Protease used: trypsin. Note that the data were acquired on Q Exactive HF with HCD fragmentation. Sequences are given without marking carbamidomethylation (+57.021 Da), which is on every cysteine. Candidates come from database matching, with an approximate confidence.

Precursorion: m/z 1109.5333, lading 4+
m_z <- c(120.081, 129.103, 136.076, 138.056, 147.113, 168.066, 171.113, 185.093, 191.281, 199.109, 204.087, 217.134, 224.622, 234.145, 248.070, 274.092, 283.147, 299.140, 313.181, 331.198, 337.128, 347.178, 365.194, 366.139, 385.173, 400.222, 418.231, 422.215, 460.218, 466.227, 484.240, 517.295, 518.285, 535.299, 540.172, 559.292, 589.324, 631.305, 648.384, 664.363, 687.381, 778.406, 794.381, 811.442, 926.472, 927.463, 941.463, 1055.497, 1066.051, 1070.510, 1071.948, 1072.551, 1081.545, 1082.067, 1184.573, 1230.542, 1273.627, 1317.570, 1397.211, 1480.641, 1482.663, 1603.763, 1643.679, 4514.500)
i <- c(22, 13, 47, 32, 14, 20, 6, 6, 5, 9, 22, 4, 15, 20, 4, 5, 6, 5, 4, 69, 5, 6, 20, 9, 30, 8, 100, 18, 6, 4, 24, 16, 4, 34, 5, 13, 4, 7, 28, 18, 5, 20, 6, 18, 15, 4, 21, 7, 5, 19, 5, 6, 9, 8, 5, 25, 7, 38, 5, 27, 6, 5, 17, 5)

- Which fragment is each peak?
  147.113 -> y1; 234.145 -> y2; 331.198 -> y3; 418.231 -> y4; 517.295 -> y5; 664.363 -> y6; 778.406 -> y7; 941.463 -> y8; 1070.510 -> y9; 1230.542 -> y10; 1317.570 -> y11; 1480.641 -> y12; 1643.679 -> y13; 365.194 -> b3; 422.215 -> b4; 535.299 -> b5; 648.384 -> b6; 811.442 -> b7; 926.472 -> b8; 1055.497 -> b9; 1184.573 -> b10; 1081.545 -> b18^2; 1273.627 -> b22^2; 129.103 -> y1-H2O; 313.181 -> y3-H2O; 400.222 -> y4-H2O; 347.178 -> b3-H2O; 1072.551 -> b18-H2O^2; 171.113 -> int GI; 185.093 -> int SP; 199.109 -> int PT; 248.070 -> int SC; 385.173 -> int PTGE; 460.218 -> int PFSQ; 484.240 -> int PTGEV; 540.172 -> int YSCE; 631.305 -> int PTGEVF; 120.081 -> Imm-F; 136.076 -> Imm-Y

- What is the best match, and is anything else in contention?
  INHGILYDEEKYKPFSQVPTGEVFYYSCEYNFVSPSK
Posterior probability: 99%